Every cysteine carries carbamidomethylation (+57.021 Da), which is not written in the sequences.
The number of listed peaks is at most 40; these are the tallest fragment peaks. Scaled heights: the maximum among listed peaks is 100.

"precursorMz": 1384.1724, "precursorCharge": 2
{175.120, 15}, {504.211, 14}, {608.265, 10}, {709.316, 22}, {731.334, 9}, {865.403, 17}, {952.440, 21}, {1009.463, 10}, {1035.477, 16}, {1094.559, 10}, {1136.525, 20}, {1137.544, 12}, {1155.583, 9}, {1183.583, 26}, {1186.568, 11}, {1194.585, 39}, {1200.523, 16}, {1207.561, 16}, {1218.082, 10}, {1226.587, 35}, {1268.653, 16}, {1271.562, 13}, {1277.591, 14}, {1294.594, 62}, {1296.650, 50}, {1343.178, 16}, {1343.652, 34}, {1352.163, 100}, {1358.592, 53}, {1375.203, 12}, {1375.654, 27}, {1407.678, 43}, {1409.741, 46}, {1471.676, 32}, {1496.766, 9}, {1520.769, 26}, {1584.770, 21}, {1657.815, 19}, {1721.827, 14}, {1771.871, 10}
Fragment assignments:
  1294.594 y12-CH4SO
  1358.592 y12
  1296.650 b12
  1409.741 b13
  1407.678 y13-CH4SO
  1194.585 y22-CH4SO^2+
  1226.587 y22^2+
  1471.676 y13
  1375.654 prec-NH3^2+
  1520.769 y14-CH4SO
  1183.583 b11
  709.316 y5
  952.440 y8
  1584.770 y14
  1136.525 y10-CH4SO
  1657.815 y15-CH4SO
  865.403 y7
  1200.523 y10
  1207.561 y11-CH4SO
  1035.477 y9-CH4SO
  175.120 y1
  504.211 int PSFGD
  1721.827 y15
  1271.562 y11
  608.265 y4
  1218.082 y22-NH3^2+
  1771.871 y16-CH4SO
  1155.583 a11
  1496.766 b14
Peptide candidates:
- LTTPSFGDLNHLISATM(ox)SGVTCCLR (prob. 0.99)
PTMs: oxidation on M17 | Mass error: +5.9 ppm | Share of listed intensity explained: 74% | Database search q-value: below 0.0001

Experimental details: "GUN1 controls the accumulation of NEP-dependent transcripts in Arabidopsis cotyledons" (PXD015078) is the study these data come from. The sample originates from Arabidopsis thaliana. Sample details: strain: Col-0; genotype: wild type; material: seedlings (cotyledons); treatment: lincomycin; time: 6 days after sowing; extract: soluble protein fraction. Peptides were generated by digestion with trypsin. Data were collected on Q Exactive.